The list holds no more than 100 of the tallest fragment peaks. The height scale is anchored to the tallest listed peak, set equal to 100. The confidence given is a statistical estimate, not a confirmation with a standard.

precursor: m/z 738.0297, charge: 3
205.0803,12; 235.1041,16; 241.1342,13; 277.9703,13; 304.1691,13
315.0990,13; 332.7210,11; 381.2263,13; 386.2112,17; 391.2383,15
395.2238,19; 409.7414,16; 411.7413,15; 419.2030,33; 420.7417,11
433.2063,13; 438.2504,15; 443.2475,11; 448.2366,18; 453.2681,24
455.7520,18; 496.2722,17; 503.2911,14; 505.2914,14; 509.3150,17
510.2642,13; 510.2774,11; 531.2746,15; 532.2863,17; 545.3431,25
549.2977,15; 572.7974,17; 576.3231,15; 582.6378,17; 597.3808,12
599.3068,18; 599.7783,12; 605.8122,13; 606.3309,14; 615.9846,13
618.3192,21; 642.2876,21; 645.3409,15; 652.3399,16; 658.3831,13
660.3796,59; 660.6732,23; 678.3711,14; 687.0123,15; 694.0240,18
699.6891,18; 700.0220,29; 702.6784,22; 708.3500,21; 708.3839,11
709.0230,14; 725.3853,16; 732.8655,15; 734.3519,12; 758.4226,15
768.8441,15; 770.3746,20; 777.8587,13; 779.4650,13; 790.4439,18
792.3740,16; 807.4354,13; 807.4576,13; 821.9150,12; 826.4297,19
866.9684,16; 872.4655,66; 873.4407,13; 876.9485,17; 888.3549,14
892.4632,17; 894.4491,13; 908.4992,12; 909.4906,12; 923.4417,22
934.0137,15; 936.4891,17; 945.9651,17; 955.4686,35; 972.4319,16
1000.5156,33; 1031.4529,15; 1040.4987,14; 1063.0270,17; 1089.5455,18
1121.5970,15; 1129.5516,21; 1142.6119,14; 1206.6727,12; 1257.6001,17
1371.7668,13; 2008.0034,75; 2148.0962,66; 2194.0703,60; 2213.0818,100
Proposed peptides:
- DFRIKFEM[Oxidation]EQNLRQGVDA, 0.99
Modified residues: oxidation on M8
Molecular formula: C95H150N28O31S
Calculated mass: 2211.0743 Da
Error: -3.2 ppm
Neutral mass: 2211.067 Da
Annotated peaks:
205.0803: y(2)+
645.3409: y(6)+
758.4226: y(7)+
872.4655: y(8)+
1000.5156: y(9)+
1129.5516: y(10)+
699.6891: y(17)+++
419.2030: b(3)+
532.2863: b(4)+
660.3796: b(5)+
807.4576: b(6)+
936.4891: b(7)+
2008.0034: b(16)+
1040.4987: y(17)-NH3++
395.2238: b(6)-H2O++
945.9651: b(15)-H2O++
235.1041: a(2)+
908.4992: a(7)+
700.0220: y(17)+++ 13C

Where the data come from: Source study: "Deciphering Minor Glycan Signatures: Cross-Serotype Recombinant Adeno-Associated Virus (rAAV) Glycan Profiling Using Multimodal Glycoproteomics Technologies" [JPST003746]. Proteins were digested with Asp-N. What were the spectra measured on? timsTOF fleX MALDI-2.